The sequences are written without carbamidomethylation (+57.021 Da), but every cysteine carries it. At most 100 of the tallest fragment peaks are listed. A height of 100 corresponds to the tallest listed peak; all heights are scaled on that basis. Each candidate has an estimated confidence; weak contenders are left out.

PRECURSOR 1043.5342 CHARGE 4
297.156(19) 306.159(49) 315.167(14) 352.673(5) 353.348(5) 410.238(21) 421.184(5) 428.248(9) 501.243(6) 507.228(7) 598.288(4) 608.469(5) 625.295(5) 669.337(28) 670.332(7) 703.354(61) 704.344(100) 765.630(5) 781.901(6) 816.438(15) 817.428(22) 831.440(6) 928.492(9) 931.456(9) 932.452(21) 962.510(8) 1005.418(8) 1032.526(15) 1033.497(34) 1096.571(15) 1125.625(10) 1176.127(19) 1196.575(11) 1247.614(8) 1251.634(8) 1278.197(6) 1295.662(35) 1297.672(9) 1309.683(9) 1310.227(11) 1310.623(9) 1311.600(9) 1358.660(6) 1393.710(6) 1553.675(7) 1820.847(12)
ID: VQSIPKQM(ox)PAPDVATVAATSKLTPAVNENYTDIPVSN(deam)MR
Conf.: fairly high
Other contenders: none
PTMs: oxidation on M8 and deamidation on N37
Calculated mass: 4170.0977 Da
Explained intensity: 62%
Backbone bonds with an ion: 15 of 38
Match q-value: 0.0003
Peak identities:
306.16 → y2
421.18 → y3
704.34 → y6
352.67 → y6²⁺
817.43 → y7
932.45 → y8
1033.50 → y9
1196.58 → y10
1310.62 → y11
1553.68 → y13
1820.85 → y16
315.17 → b3
428.25 → b4
928.49 → b8
1096.57 → b10
1125.63 → b22²⁺
1176.13 → b23²⁺
297.16 → b3-H2O
410.24 → b4-H2O
781.90 → b15-NH3²⁺
831.44 → b16-NH3²⁺
625.30 → PAVNEN internal
669.34 → PKQM(ox)PA internal

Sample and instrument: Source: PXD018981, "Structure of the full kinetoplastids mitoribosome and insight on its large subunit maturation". Organisms in this study: Leishmania tarentolae and Trypanosoma cruzi cruzi. Digest: trypsin. The mass spectrometer used for acquisition was Q Exactive.